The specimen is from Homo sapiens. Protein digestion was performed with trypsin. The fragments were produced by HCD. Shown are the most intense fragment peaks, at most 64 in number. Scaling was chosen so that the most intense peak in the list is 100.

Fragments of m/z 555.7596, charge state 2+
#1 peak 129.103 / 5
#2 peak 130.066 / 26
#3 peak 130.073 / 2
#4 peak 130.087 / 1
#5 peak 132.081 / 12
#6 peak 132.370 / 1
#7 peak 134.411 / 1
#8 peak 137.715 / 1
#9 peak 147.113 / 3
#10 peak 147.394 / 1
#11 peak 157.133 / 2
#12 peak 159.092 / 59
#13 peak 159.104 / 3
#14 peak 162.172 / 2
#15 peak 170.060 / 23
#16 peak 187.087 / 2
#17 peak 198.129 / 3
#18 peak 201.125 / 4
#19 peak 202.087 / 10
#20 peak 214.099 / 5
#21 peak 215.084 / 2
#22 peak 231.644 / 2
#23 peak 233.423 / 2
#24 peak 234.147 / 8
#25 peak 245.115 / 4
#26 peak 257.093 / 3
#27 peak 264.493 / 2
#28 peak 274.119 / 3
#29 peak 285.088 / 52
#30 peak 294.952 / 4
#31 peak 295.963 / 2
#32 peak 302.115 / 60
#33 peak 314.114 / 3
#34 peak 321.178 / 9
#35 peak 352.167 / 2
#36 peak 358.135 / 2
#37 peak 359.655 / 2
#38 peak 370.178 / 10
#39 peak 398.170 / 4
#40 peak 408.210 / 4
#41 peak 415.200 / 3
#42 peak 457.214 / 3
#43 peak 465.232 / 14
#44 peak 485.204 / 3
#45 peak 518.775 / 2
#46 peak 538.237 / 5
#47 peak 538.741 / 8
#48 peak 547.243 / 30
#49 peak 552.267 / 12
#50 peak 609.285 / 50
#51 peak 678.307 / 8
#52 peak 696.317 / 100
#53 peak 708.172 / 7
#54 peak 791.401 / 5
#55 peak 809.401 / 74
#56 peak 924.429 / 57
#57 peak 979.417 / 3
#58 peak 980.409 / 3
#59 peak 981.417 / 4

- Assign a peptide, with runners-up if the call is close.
  WDLSGSGSSSK [99%]

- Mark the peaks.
  y1-H2O: 129.10
y1-NH3: 130.09
y1: 147.11
imm. W: 159.09
internal LS: 201.13
y2: 234.15
a2: 274.12
b2: 302.12
y3: 321.18
y4: 408.21
b3: 415.20
y5: 465.23
precursor-NH3++: 547.24
y6: 552.27
y7: 609.29
y8-H2O: 678.31
y8: 696.32
y9: 809.40
y10: 924.43

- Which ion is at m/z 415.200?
  The signal at m/z 415.200 is annotated b3: the first 3 residues (WDL), charge 1+.

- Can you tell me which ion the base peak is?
  The ion observed at m/z 696.317 is y8. It represents the last 8 residues (SGSGSSSK), charge 1+.

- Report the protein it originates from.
  Protein FAM217B (FAM217B, Q9NTX9), residues 306 to 316.

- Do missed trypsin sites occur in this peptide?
  There are none.